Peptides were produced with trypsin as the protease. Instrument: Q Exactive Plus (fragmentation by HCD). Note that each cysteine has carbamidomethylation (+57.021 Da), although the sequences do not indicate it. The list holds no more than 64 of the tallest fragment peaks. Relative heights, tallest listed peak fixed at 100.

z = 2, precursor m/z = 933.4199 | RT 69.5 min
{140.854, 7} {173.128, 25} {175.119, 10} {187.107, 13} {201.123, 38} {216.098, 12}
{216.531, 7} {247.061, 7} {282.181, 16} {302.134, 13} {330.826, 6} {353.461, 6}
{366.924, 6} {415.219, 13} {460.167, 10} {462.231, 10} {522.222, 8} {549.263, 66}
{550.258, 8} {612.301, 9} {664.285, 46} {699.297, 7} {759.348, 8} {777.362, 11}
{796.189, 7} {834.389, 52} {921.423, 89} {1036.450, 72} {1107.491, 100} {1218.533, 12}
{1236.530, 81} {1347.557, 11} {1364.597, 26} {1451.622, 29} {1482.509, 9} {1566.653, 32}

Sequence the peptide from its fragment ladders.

For precursor m/z 933.4199 and charge 2+: neutral mass 1864.825 Da.

In the y series, reading runs from the C-terminus and begins at water plus a proton (19.018):
y1 175.119: +156.101 = R
y 462.231: +287.112 = a gap consistent with T + W
y 549.263: +87.032 = S
y 664.285: +115.022 = D
y 777.362: +113.077 = L/I
y 834.389: +57.027 = G
y 921.423: +87.034 = S
y 1036.450: +115.027 = D
y 1107.491: +71.041 = A
y 1236.530: +129.039 = E
y 1364.597: +128.067 = Q
y 1451.622: +87.025 = S
y 1566.653: +115.031 = D
Gap from the last y ion to MH+: 299.18 = a gap consistent with L/I + W

From a start of one proton (1.007), the b ions read from the N-terminal end:
b2 201.123: +200.116 = a gap consistent with L/I + S, or T + V
b4 415.219: +214.096 = a gap consistent with D + V
b 759.348: +344.129 = a stretch that the mass alone does not identify

Given the precursor mass, the b ion at 201.123 and the y ion at 1566.653 break bonds that are 99.06 apart: V

From these steps alone: (200.116 Da)VDSQEADSGLDS(287.112 Da)R. I and L are not distinguished.

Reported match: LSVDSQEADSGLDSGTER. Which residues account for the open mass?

200.116 Da is LS, whose residues add up to 200.116.
287.112 Da is GTE, whose residues add up to 287.112.
Whole peptide: calculated 1864.829 Da, measured 1864.825.

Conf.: 99%
Matched peaks: 1107.491 -> y11; 921.423 -> y9; 1236.530 -> y12; 1036.450 -> y10; 549.263 -> y5; 834.389 -> y8; 664.285 -> y6; 201.123 -> b2; 1566.653 -> y15; 1451.622 -> y14; 1364.597 -> y13; 173.128 -> a2; 282.181 -> b3-H2O; 415.219 -> b4; 302.134 -> int(SVD); 187.107 -> int(SV); 1218.533 -> y12-H2O; 216.098 -> int(SQ); 777.362 -> y7; 1347.557 -> y13-NH3; 175.119 -> y1; 460.167 -> int(DSQE); 462.231 -> y4; 612.301 -> b6-H2O; 759.348 -> b7